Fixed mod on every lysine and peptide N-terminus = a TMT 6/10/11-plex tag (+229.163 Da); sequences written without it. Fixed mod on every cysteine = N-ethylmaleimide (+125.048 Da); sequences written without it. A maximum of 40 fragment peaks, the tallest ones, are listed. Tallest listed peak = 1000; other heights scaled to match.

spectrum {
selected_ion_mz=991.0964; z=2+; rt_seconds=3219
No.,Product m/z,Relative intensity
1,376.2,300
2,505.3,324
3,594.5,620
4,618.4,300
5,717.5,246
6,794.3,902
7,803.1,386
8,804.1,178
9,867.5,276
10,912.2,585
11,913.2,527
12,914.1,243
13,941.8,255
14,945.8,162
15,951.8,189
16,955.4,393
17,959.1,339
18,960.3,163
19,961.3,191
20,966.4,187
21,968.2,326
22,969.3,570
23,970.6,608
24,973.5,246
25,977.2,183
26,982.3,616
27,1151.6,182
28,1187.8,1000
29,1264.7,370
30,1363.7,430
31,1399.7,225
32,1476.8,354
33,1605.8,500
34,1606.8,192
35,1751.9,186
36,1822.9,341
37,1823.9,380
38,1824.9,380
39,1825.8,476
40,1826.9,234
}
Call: FGMNDKIVIEK
Posterior probability: 99%
Chemical formula: C82[13C]12H156N17[15N]3O23S
Calculated mass: 1980.1687 Da
Intensity explained: 46%
From protein: AP-2 complex subunit mu (Ap2m1, P84091)
Position in protein: 214-224
Neutral mass: 1980.178 Da
Ion assignments: {"y1": 376.2, "y2": 505.3, "y6++": 594.5, "y3": 618.4, "y4": 717.5, "b5": 794.3, "y10++": 803.1, "precursor-H2O++": 982.3, "b6": 1151.6, "y6": 1187.8, "b7": 1264.7, "b8": 1363.7, "b9": 1476.8, "b10": 1605.8, "b10 isotope": 1606.8}

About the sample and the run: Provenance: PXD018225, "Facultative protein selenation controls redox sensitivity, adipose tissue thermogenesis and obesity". Organism of origin: Mus musculus. Protease used: trypsin. How were the spectra acquired? On LTQ Orbitrap Velos, using CID. Expect fragment mass errors of up to 0.5 m/z.